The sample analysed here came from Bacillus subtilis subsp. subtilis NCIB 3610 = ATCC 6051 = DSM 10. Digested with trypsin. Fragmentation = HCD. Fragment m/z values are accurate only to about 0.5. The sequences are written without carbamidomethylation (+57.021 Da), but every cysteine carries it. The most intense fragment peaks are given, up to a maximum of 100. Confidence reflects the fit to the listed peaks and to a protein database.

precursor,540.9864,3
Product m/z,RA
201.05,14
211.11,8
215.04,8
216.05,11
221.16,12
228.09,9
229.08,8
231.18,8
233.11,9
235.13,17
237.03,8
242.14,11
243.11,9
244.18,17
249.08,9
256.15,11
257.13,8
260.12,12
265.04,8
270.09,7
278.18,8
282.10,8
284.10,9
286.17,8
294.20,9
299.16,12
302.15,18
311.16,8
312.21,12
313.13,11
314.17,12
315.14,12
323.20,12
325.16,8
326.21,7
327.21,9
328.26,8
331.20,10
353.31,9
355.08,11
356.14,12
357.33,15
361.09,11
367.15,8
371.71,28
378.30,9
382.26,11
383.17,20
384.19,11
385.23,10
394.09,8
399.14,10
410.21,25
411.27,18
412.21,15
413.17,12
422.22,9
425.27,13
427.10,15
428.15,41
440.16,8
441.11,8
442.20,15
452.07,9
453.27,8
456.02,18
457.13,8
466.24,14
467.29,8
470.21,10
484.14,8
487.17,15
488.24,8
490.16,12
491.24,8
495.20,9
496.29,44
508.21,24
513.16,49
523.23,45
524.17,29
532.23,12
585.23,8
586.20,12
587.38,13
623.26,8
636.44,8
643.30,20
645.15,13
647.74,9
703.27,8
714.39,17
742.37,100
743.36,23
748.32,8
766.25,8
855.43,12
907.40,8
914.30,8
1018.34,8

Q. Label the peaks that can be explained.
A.
216.05  b2
242.14  y2-H2O
260.12  y2
487.17  y5
523.23  b5
586.20  y6
636.44  b6
643.30  y7
703.27  y15 2+
714.39  y8
907.40  b9

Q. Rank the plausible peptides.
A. TNIGHLSLAAGVAGVIK (firm)

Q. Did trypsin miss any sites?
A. None.

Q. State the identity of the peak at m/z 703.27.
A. Assignment for m/z 703.27: y15 2+, i.e. the last 15 residues (IGHLSLAAGVAGVIK), charge 2+.